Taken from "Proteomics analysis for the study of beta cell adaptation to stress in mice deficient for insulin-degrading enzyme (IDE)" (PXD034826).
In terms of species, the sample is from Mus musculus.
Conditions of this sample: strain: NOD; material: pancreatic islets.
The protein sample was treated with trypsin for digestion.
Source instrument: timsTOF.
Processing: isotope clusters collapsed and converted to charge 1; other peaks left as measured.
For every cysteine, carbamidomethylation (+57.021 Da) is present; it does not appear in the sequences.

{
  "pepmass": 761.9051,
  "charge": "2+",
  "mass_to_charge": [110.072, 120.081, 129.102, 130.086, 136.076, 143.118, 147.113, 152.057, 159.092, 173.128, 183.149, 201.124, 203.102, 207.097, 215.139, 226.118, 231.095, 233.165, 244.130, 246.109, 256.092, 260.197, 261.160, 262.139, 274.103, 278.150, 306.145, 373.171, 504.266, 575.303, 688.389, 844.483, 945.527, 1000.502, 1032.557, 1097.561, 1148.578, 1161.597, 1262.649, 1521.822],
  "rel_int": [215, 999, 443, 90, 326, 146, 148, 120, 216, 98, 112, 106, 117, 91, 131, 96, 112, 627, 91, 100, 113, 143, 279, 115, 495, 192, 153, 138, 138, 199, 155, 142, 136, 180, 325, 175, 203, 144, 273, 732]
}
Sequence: LFTESTGVLALEDK
Estimated confidence: 0.99
Modified residues: none
Molecular formula: C68H111N15O24
Intensity explained: 52%
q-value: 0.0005
Precursor neutral mass: 1521.796 Da
Order taken from the database: L1-F2, G7-V8, L11-E12
Annotation:
y1: 147.113
y2: 262.139
y4: 504.266
y5: 575.303
y6: 688.389
y8: 844.483
y9: 945.527
y10: 1032.557
y11: 1161.597
y12: 1262.649
b2: 261.160
y1-H2O: 129.102
y1-NH3: 130.086
y2-H2O: 244.130
y3-H2O: 373.171
a2: 233.165
internal STG: 246.109
imm. F: 120.081